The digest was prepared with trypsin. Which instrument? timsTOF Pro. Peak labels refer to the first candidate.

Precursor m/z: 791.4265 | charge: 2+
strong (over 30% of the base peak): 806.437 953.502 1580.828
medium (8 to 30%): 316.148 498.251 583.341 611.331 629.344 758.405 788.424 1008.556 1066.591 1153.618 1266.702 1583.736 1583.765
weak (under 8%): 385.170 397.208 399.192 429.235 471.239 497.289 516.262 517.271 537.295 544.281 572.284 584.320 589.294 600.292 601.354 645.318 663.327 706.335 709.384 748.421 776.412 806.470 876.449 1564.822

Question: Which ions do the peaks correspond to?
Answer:
* 537.295 = y5
* 709.384 = y7
* 806.437 = y8
* 953.502 = y9
* 1066.591 = y10
* 1153.618 = y11
* 1266.702 = y12
* 316.148 = b3
* 429.235 = b4
* 516.262 = b5
* 629.344 = b6
* 776.412 = b7
* 788.424 = y8-H2O
* 498.251 = b5-H2O
* 611.331 = b6-H2O
* 758.405 = b7-H2O
* 601.354 = a6
* 748.421 = a7
* 589.294 = int PATFAT

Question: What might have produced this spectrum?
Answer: TDVLSLFPATFATAK
Confidence in the match: 99%

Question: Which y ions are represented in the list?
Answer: y5, y7, y8, y9, y10, y11 and y12.

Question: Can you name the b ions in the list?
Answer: b3, b4, b5, b6 and b7.

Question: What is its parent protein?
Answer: ferroxidase (LOC116064881, A0A8C9Z0V5, Sander lucioperca), residues 311 to 325; number of other genes with the same peptide: 1.